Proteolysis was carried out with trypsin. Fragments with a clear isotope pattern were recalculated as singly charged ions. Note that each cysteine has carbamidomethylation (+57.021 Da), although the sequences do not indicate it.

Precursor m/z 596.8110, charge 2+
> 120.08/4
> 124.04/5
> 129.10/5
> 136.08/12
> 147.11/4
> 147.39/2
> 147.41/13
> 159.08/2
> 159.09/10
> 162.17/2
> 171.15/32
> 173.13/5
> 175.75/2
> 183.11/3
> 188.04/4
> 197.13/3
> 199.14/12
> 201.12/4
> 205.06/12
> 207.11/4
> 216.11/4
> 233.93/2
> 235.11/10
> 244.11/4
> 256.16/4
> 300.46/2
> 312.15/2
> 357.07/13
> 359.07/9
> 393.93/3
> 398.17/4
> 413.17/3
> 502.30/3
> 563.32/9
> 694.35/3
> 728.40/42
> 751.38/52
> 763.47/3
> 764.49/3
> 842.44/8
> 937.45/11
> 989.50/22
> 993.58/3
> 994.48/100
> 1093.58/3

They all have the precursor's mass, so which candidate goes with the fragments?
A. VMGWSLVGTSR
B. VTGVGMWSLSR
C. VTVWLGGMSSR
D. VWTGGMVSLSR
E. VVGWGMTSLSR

E fits best.

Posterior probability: 0.99
Matched peaks: 563.32: y5, 694.35: y6, 751.38: y7, 937.45: y8, 994.48: y9, 199.14: b2, 256.16: b3, 171.15: a2, 173.13: internal SL-CO, 183.11: internal SL-H2O, 201.12: internal SL, 216.11: internal GW-CO, 244.11: internal GW, 159.09: imm. W